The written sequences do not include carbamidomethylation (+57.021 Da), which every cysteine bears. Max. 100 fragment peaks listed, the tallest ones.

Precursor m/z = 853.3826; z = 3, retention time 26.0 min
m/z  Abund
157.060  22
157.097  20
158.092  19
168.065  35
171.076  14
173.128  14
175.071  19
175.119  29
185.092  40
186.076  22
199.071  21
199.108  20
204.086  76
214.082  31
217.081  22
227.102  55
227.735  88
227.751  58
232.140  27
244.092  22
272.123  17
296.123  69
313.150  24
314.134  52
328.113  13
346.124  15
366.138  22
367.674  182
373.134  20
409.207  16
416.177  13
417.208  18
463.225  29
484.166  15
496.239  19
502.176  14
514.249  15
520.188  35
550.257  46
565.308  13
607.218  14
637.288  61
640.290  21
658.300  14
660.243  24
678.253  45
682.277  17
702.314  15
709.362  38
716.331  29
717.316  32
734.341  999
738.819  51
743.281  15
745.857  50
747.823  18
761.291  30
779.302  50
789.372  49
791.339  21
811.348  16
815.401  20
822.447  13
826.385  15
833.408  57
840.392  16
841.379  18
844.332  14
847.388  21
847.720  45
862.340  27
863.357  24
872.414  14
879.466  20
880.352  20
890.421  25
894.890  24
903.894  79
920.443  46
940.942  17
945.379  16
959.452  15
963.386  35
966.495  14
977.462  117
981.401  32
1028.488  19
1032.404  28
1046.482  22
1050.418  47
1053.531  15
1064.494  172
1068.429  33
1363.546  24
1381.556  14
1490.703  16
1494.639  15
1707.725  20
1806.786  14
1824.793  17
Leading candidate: SSSEESATTTSPESISGSVPSSGSSGR (confidence 99%)
Calculated mass: 2557.1263 Da
Precursor error: -0.1 ppm
Explained intensity: 74%
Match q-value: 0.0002
Residues the ladder does not order: S3-E5, P12-S14, G23-S25
Assignments:
| m/z | ion |
|---|---|
| 734.34 | y8+ |
| 367.67 | y8++ |
| 1064.49 | y12+ |
| 977.46 | y11+ |
| 296.12 | internal SPE-H2O |
| 637.29 | y7+ |
| 833.41 | y9+ |
| 227.10 | internal PE |
| 314.13 | internal SPE |
| 745.86 | y16++ |
| 779.30 | b8+ |
| 789.37 | y17++ |
| 1050.42 | b11-H2O+ |
| 920.44 | y10+ |
| 550.26 | y6+ |
| 678.25 | b7+ |
| 185.09 | internal SP |
| 520.19 | b5+ |
| 963.39 | b10-H2O+ |
| 1068.43 | b11+ |
| 717.32 | y8-NH3+ |
| 981.40 | b10+ |
| 761.29 | b8-H2O+ |
| 463.23 | y5+ |
| 716.33 | y8-H2O+ |
| 175.12 | y1+ |
| 862.34 | b9-H2O+ |
| 232.14 | y2+ |
| 890.42 | y19++ |
| 660.24 | b7-H2O+ |
| 1363.55 | b14-H2O+ |
| 244.09 | b3-H2O+ |
| 157.06 | b2-H2O+ |
| 1046.48 | y12-H2O+ |
| 217.08 | internal SE |
| 199.07 | internal SE-H2O |
| 1707.73 | b18-H2O+ |
| 199.11 | internal PE-CO |
| 157.10 | internal SP-CO |
| 373.13 | b4-H2O+ |
| 880.35 | b9+ |
| 815.40 | y9-H2O+ |
| 158.09 | y1-NH3+ |
| 175.07 | b2+ |
| 417.21 | y9++ |
| 272.12 | internal PSS |
| 940.94 | y20++ |
| 1824.79 | b19+ |
| 1490.70 | y16+ |
| 514.25 | internal PESIS |
| 346.12 | internal SEE |
| 1494.64 | b15+ |
| 959.45 | y11-H2O+ |
| 502.18 | b5-H2O+ |
| 607.22 | b6+ |
| 1806.79 | b19-H2O+ |
| 1381.56 | b14+ |
| 416.18 | internal PSSGS |
| 328.11 | internal SEE-H2O |

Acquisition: Digestion: trypsin. Precursor fragmentation: HCD.